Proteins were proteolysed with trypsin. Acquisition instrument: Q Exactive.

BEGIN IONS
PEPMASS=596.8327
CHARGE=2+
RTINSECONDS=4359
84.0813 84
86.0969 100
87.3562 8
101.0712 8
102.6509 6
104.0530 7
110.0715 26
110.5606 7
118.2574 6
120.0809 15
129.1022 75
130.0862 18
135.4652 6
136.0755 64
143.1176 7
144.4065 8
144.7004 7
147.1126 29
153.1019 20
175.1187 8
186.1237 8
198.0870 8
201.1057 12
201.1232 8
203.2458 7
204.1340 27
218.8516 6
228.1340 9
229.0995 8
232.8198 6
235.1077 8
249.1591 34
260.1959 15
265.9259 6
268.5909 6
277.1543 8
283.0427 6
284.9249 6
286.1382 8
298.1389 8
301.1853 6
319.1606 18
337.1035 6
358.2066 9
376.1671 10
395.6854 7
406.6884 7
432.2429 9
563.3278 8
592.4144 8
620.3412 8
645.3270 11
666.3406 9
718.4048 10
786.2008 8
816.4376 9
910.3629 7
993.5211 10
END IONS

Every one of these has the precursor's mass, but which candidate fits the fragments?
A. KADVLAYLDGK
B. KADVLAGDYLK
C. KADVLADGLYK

KADVLAYLDGK (A).

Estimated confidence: very strong, 99%
Fragment assignments: immonium L/I 86.10; immonium K-NH3 84.08; y1-H2O 129.10; immonium Y 136.08; y1 147.11; y2 204.13; y1-NH3 130.09; y3 319.16; y9 993.52; y4 432.24; y6 666.34; y2-H2O 186.12; int. ADV 286.14; b3-NH3 298.14